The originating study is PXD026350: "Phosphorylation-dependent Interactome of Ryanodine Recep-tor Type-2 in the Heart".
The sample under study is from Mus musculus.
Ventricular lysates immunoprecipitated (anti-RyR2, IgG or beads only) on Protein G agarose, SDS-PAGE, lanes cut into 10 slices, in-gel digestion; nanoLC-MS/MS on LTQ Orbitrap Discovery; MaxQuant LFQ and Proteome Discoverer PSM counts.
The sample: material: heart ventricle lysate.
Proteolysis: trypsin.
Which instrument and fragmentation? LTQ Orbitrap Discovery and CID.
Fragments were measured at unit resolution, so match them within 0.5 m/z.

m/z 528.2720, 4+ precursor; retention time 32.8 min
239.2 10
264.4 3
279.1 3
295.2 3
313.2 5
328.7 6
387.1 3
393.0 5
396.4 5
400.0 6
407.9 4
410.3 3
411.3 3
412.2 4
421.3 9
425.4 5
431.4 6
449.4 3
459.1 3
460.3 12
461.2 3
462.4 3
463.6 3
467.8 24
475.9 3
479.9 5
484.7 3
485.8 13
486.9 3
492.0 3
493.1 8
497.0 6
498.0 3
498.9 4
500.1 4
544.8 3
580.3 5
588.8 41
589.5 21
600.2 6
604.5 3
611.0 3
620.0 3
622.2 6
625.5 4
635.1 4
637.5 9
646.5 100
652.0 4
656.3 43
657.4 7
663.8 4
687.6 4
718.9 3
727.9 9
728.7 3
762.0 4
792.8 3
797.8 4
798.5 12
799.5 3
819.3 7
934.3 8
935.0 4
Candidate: (cam)-VRVDEYDYSKPIQGQQK
Reliability: likely
What each peak is:
y11^2: 646.5
b5: 656.3
y10^2: 588.8
b7^2: 467.8
y12^3: 485.8
y4: 460.3
y7: 798.5
y12^2: 727.9
y11-H2O^2: 637.5
b7: 934.3
b6: 819.3
b5 13C: 657.4
b2: 313.2
b3: 412.2
y4 13C: 461.2
y7 13C: 799.5